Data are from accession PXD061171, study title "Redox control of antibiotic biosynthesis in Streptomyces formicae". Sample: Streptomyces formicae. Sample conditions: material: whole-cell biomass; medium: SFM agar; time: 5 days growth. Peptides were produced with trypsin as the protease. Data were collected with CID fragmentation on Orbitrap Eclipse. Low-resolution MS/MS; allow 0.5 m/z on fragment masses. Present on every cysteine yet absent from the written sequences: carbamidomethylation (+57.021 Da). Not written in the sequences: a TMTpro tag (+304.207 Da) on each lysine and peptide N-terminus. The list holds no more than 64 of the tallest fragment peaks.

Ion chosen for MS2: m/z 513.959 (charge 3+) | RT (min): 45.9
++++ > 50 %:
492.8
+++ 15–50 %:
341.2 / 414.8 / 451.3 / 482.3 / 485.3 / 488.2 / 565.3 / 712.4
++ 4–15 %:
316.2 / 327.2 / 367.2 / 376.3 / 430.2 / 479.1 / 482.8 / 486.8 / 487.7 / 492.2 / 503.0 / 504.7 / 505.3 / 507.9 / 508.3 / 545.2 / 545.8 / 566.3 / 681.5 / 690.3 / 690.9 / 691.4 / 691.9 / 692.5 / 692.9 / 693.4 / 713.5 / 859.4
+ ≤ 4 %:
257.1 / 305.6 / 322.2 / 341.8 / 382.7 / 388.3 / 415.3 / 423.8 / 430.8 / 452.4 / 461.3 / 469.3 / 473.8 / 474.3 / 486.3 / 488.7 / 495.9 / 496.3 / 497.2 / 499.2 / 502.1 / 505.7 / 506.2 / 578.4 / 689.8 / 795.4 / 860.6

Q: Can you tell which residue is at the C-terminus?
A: K, lysine.

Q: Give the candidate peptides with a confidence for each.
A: AHPAM[Oxidation]FNK
Conf.: 0.99

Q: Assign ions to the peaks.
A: 341.2: b(4)^2, 376.3: b(1), 414.8: b(5)^2, 430.2: y(4)^2, 451.3: y(1), 452.4: y(1) M+1, 485.3: a(2), 488.2: b(6)^2, 508.3: precursor-H2O^3, 545.2: b(7)^2, 565.3: y(2), 566.3: y(2) M+1, 681.5: b(4), 712.4: y(3), 713.5: y(3) M+1, 859.4: y(4), 860.6: y(4) M+1

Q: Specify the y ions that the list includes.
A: y1, y2, y3 and y4.

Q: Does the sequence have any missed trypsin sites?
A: None present.